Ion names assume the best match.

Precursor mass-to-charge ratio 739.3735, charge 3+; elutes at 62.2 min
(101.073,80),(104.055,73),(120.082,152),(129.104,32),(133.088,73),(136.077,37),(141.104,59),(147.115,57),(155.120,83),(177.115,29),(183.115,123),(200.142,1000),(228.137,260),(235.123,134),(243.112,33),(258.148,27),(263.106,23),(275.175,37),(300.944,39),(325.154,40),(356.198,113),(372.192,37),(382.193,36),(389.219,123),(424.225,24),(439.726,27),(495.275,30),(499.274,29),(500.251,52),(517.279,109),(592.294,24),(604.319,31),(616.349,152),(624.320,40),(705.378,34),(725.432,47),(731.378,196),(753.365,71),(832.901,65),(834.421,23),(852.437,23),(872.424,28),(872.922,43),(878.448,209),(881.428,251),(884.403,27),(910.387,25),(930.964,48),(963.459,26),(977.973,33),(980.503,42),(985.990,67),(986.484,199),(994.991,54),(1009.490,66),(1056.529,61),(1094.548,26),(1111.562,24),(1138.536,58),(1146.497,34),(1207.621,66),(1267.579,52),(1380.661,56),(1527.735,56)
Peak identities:
147.115,y1
275.175,y2
389.219,y3
517.279,y4
616.349,y5
731.378,y6
878.448,y7
439.726,y7(2+)
1009.490,y8
1138.536,y9
1267.579,y10
1380.661,y11
1527.735,y12
832.901,y13(2+)
881.428,y14(2+)
930.964,y15(2+)
994.991,y16(2+)
228.137,b2
356.198,b3
1207.621,b10
604.319,b10(2+)
129.104,y1-H2O
258.148,y2-NH3
372.192,y3-NH3
500.251,y4-NH3
872.424,y14-H2O(2+)
872.922,y14-NH3(2+)
985.990,y16-H2O(2+)
986.484,y16-NH3(2+)
200.142,a2
235.123,PH internal
243.112,QN internal
263.106,FD internal
382.193,PHF internal
495.275,PHFL internal
624.320,PHFLE internal
753.365,PHFLEE internal
101.073,imm. Q
104.055,imm. M
120.082,imm. F
Candidates, best first: {"NIQVPHFLEEMFDVQNQK": "99%"}
Theoretical neutral mass: 2215.0732 Da; Mass error: +11.5 ppm; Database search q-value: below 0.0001; Observed mass: 2215.099 Da

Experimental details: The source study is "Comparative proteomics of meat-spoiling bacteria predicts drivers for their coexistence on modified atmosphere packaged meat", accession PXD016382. Experimental condition: material: bacterial cells; medium: meat simulation medium; time: exponential growth phase. The protease here was trypsin. Spectra were recorded on Q Exactive HF-X using HCD fragmentation.